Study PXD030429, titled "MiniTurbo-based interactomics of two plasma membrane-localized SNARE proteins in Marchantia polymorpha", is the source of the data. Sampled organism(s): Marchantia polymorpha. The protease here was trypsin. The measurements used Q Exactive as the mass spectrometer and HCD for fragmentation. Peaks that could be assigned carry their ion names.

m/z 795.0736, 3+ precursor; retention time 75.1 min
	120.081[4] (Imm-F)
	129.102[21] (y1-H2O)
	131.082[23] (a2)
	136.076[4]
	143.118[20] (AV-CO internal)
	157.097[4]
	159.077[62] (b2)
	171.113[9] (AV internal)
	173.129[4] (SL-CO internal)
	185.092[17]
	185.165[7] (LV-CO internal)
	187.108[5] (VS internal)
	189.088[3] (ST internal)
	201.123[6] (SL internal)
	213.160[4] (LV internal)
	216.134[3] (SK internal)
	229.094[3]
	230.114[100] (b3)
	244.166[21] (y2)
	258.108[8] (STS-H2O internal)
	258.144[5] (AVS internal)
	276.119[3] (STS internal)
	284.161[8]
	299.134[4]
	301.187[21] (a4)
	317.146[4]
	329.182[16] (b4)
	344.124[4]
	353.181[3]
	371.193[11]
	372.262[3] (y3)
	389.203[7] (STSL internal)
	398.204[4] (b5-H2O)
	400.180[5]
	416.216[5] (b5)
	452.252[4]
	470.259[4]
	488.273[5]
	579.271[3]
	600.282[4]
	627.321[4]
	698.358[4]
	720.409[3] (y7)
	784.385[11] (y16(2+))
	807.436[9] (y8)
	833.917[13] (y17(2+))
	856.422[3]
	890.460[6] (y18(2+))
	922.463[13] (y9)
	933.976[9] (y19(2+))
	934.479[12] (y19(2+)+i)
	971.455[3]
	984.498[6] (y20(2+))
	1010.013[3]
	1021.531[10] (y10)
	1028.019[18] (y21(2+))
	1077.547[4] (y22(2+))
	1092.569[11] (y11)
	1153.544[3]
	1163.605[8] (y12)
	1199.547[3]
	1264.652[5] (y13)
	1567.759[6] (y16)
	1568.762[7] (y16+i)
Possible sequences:
#1 SAAVSTSLVSDTTAAVDSGGFSKPK (99%)
Modified residues: none; Formula: C101H167N27O39; Mass error: +3.2 ppm; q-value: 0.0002; Measured neutral mass: 2382.199 Da